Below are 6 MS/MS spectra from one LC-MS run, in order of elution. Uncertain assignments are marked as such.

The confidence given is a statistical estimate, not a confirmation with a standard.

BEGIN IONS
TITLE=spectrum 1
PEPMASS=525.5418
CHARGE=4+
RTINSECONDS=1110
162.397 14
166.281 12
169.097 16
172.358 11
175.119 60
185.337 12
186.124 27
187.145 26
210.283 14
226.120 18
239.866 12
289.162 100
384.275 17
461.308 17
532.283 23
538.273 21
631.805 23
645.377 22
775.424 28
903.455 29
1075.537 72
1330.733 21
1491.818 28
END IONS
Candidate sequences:
- GKPAGKGTITITAEEIKDNR (highly likely)
PTMs: none; Theoretical neutral mass: 2098.1382 Da; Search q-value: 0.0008; Residues whose order the peaks leave open: G1-K2, P3-I11, T12-A13, E14-I16, K17-D18
Matched peaks: 289.162 is y2; 1075.537 is y9; 175.119 is y1; 903.455 is y7; 186.124 is b2; 532.283 is y4; 538.273 is y9^2; 226.120 is internal PAG; 169.097 is b2-17

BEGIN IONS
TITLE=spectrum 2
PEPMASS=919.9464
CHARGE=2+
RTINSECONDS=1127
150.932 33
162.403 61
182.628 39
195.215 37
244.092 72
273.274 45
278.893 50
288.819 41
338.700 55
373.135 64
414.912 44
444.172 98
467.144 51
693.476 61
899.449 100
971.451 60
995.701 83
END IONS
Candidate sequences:
- [Acetyl]-SNEAAAPEKPGQGEINGK (about even)
Matched peaks: 899.449 is y9; 444.172 is b4; 244.092 is b2; 373.135 is b3

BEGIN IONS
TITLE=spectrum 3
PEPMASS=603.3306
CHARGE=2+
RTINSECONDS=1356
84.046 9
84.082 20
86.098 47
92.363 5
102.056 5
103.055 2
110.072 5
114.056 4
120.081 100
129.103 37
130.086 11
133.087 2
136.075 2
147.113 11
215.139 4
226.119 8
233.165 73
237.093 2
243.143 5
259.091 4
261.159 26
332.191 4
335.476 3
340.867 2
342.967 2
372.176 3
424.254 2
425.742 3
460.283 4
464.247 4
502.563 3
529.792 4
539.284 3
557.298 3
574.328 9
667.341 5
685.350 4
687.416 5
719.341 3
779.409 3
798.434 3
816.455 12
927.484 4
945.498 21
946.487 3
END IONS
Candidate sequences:
- FLEELNKANK (almost certain)
PTMs: none; Theoretical neutral mass: 1204.6452 Da; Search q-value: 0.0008; Residues whose order the peaks leave open: none
Matched peaks: 120.081 is imm F; 233.165 is a2; 86.098 is imm L/I; 129.103 is y1-18; 261.159 is b2; 945.498 is b8; 816.455 is y7; 130.086 is y1-17; 147.113 is y1; 574.328 is y5; 84.046 is imm E-18; 243.143 is y2-18; 102.056 is imm E; 687.416 is y6; 464.247 is b8-18^2; 259.091 is internal EE; 460.283 is y4; 332.191 is y3; 927.484 is b8-18; 529.792 is y9^2; 557.298 is y5-17; 372.176 is internal LEE; 798.434 is y7-18

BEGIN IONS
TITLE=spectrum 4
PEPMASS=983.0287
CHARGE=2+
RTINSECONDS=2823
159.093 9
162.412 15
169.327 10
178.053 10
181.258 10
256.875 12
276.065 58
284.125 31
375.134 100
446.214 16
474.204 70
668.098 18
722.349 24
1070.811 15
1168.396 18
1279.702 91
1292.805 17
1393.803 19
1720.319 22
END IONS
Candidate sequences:
- DC[Carbamidomethyl]VVVLPDATSHIIQLGK (about even)
Matched peaks: 375.134 is b3; 1279.702 is y12; 474.204 is b4; 276.065 is b2; 284.125 is internal PDA

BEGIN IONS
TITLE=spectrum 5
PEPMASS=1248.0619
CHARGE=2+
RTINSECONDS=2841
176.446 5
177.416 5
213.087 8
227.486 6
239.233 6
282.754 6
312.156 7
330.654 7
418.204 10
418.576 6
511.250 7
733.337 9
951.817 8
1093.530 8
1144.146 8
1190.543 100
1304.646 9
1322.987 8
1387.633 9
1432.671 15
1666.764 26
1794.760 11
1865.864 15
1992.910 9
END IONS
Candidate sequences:
- ASC[Carbamidomethyl]PDVAQSFEIPC[Carbamidomethyl]SLSVENER (highly likely)
PTMs: carbamidomethylation on C3 and carbamidomethylation on C14; Theoretical neutral mass: 2494.1104 Da; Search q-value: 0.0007; Residues whose order the peaks leave open: A1-V6, A7-Q8, S9-F10, E11-I12, P13-E19, N20-R22
Matched peaks: 1190.543 is y10; 1666.764 is y14; 1865.864 is y16; 1432.671 is y12; 418.204 is y3; 213.087 is internal PD; 511.250 is internal PDVAQ; 312.156 is internal PDV

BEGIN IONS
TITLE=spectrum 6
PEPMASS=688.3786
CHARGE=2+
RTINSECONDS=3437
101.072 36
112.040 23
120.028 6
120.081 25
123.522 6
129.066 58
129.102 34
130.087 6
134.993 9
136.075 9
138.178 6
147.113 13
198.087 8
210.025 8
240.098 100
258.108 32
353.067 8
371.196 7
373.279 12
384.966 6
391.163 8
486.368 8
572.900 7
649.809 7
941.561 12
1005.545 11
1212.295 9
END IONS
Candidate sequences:
- [Acetyl]-SQLETAM[Oxidation]AILLK (highly likely)
PTMs: acetylation on the N-terminus and oxidation on M7; Theoretical neutral mass: 1374.7429 Da; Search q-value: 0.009; Residues whose order the peaks leave open: S1-Q2, E4-A8
Matched peaks: 240.098 is b2-18; 101.072 is imm Q; 129.102 is y1-18; 258.108 is b2; 147.113 is y1; 373.279 is y3; 486.368 is y4; 391.163 is internal TAM[Oxidation]A; 371.196 is b3; 130.087 is y1-17

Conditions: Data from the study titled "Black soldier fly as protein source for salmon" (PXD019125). organism=Salmo salar. Sample conditions: material: skin mucus; time: 7 weeks of feeding. Digestion protease: trypsin. Spectra were recorded on Q Exactive using HCD fragmentation.